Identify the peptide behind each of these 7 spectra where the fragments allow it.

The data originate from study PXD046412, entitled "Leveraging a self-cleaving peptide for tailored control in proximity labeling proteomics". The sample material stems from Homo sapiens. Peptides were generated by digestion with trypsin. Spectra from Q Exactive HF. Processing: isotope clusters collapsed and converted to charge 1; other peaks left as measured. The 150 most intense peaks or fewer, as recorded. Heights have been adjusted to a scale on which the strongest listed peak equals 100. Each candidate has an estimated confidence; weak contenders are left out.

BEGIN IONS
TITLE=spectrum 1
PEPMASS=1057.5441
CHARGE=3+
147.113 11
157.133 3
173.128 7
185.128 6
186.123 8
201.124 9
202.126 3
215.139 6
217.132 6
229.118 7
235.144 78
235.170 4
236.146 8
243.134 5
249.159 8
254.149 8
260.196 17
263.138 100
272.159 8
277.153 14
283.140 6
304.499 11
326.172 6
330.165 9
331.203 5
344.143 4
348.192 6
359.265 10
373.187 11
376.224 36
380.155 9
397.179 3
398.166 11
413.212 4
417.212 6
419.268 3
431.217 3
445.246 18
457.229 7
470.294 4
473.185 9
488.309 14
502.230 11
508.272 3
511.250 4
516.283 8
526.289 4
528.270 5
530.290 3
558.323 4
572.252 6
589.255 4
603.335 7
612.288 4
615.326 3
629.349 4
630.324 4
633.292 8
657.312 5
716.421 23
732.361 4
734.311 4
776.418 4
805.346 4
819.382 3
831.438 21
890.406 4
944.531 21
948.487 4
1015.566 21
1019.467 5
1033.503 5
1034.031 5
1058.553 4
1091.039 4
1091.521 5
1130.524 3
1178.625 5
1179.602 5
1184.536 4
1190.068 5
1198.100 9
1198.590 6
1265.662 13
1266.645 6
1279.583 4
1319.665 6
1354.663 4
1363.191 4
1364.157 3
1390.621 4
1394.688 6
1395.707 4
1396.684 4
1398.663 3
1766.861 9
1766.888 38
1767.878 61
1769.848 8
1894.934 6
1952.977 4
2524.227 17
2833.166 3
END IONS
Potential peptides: {"VYLASLETLDNGKPFQESYALDLDEVIK": 0.98}
Modified residues: none
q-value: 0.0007
Ion assignments:
147.113: y1
260.196: y2
359.265: y3
488.309: y4
603.335: y5
716.421: y6
831.438: y7
944.531: y8
1015.566: y9
1178.625: y10
1265.662: y11
1394.688: y12
1766.888: y15
1091.039: y19(2+)
1198.100: y21(2+)
2524.227: y22
263.138: b2
376.224: b3
776.418: b7
470.294: y4-H2O
516.283: b5-H2O
235.144: a2
157.133: int. LA-CO
173.128: int. SL-CO
185.128: int. LA
186.123: int. GK
201.124: int. SL
215.139: int. TL
229.118: int. LD
243.134: int. LE
249.159: int. YL-CO
254.149: int. LAS-H2O
272.159: int. LAS
277.153: int. YL
330.165: int. SLE
344.143: int. DLD
348.192: int. YLA
373.187: int. PFQ
457.229: int. LDLD
473.185: int. DLDE
502.230: int. PFQE
202.126: int. SL+i
236.146: a2+i
1767.878: y15+i

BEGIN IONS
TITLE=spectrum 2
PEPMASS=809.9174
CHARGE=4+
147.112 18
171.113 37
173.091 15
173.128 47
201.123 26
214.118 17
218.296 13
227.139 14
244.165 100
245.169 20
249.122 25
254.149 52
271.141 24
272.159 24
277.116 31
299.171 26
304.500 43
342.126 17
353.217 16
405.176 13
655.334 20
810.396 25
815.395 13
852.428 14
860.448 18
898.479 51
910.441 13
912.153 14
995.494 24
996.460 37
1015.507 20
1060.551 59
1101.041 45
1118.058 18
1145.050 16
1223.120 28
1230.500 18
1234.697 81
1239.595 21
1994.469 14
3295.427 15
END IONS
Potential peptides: {"GITVTAYSPLGSPDRPWAKPEDPSLLEDPK": 0.60}
Ion assignments:
147.112: y1
244.165: y2
898.479: y8
1239.595: y11
171.113: b2
272.159: b3
1060.551: b11
227.139: y2-NH3
995.494: y9-H2O
852.428: y15-H2O(2+)
254.149: b3-H2O
353.217: b4-H2O
342.126: int. PED
245.169: y2+i

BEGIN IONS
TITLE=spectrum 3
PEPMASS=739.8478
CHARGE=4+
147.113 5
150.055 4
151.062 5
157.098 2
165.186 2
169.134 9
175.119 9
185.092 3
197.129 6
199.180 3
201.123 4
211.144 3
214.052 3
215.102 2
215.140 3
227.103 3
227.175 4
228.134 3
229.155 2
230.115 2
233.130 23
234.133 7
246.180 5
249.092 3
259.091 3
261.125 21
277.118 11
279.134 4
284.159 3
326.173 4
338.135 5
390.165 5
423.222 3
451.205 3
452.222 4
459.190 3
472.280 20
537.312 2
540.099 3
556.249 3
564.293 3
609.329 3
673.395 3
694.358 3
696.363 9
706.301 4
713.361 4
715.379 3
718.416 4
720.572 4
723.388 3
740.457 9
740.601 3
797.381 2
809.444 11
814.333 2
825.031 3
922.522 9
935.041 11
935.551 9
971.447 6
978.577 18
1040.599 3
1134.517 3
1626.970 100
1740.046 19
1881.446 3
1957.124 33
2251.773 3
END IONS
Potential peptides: {"TM(ox)ETLHLEYFEEAM(ox)NYLLSHPEVK": 0.90}
Modified residues: oxidation on M2 and oxidation on M14
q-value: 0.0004
Ion assignments:
147.113: y1
246.180: y2
472.280: y4
609.329: y5
696.363: y6
809.444: y7
922.522: y8
249.092: b2
971.447: b8
1134.517: b9
229.155: y2-NH3
185.092: b2-CH4SO

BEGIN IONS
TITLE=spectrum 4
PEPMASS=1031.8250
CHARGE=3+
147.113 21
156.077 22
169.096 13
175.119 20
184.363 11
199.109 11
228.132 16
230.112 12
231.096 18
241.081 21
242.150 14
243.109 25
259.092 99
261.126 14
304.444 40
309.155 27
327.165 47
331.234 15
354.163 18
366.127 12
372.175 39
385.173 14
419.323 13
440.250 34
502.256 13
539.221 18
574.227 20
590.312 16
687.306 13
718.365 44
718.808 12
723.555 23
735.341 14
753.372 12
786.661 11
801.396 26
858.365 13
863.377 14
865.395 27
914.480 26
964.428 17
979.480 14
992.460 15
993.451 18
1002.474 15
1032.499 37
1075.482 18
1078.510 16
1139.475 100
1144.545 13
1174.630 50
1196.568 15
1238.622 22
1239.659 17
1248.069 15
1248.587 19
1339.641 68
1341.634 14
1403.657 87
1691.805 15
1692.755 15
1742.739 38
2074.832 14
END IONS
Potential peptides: {"EELFQGDAFHQSDTHIFIIM(ox)GASGDLAK": 0.90}
Modified residues: oxidation on M20
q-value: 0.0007
Ion assignments:
147.113: y1
331.234: y3
590.312: y6
718.365: y8
865.395: y9
1238.622: y12
259.092: b2
372.175: b3
1742.739: b15
241.081: b2-H2O
354.163: b3-H2O
687.306: b6-NH3
231.096: a2

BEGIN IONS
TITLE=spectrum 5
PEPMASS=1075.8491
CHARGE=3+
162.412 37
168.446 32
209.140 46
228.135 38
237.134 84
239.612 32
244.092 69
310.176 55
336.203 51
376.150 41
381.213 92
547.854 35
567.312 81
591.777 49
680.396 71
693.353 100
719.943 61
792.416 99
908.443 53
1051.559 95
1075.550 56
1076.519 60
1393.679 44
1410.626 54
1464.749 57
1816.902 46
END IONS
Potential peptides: {"HVVLDEVDQM(ox)LDM(ox)GFADQVEEILSVAYK": 0.90}
Modified residues: oxidation on M10 and oxidation on M13
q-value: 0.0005
Ion assignments:
310.176: y2
381.213: y3
567.312: y5
680.396: y6
1051.559: y9
1464.749: y13
908.443: y16(2+)
237.134: b2
336.203: b3
693.353: b6
792.416: b7
591.777: b10(2+)
209.140: a2
228.135: int. QV
244.092: int. DQ
376.150: int. M(ox)LD

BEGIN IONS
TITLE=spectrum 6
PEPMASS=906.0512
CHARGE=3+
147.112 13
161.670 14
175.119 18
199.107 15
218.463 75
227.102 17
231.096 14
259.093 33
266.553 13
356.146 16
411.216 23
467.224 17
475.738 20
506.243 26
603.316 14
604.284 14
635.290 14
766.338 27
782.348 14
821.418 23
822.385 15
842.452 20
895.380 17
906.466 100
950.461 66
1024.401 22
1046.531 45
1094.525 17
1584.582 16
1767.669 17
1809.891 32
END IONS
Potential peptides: {"KAQLENHEPEEEEEEEMETEEK": 0.90}
Modified residues: none
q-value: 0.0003
Ion assignments:
147.112: y1
506.243: y4
635.290: y5
766.338: y6
895.380: y7
1024.401: y8
821.418: b7
411.216: b7(2+)
950.461: b8
475.738: b8(2+)
782.348: b13(2+)
467.224: b8-NH3(2+)
199.107: int. EP-CO
227.102: int. EP
231.096: int. ET
259.093: int. EE
356.146: int. EPE

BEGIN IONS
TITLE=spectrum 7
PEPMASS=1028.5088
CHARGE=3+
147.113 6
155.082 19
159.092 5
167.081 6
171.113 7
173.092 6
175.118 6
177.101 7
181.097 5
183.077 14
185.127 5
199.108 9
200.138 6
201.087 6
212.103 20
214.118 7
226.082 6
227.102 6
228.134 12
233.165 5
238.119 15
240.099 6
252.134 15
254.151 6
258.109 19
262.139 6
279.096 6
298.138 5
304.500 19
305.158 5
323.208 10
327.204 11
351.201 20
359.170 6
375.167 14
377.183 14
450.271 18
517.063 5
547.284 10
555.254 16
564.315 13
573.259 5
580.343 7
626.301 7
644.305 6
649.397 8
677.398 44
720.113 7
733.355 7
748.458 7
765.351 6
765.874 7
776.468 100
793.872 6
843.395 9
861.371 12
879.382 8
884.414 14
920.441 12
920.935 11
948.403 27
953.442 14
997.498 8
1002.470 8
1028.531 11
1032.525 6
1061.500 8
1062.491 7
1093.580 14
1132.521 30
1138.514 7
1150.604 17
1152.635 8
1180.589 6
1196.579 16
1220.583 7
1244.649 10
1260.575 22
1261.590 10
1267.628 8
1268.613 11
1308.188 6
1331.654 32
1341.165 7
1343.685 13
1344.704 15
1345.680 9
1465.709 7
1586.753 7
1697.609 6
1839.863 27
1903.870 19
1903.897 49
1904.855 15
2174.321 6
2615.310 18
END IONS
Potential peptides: {"EAGFPPGVVNIVPGYGPTAGAAISSHM(ox)DIDK": 0.90}
Modified residues: oxidation on M27
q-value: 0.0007
Ion assignments:
147.113: y1
262.139: y2
861.371: y7
948.403: y8
1061.500: y9
1132.521: y10
1260.575: y12
1586.753: y16
793.872: y16(2+)
1903.897: y19
201.087: b2
258.109: b3
884.414: y8-CH4SO
997.498: y9-CH4SO
1267.628: y13-CH4SO
1331.654: y27-NH3(2+)
183.077: b2-H2O
240.099: b3-H2O
173.092: a2
252.134: int. PPG
254.151: int. PGV
327.204: int. VNI
351.201: int. PPGV
375.167: int. PGYG
450.271: int. PPGVV
564.315: int. PPGVVN
580.343: int. PGVVNI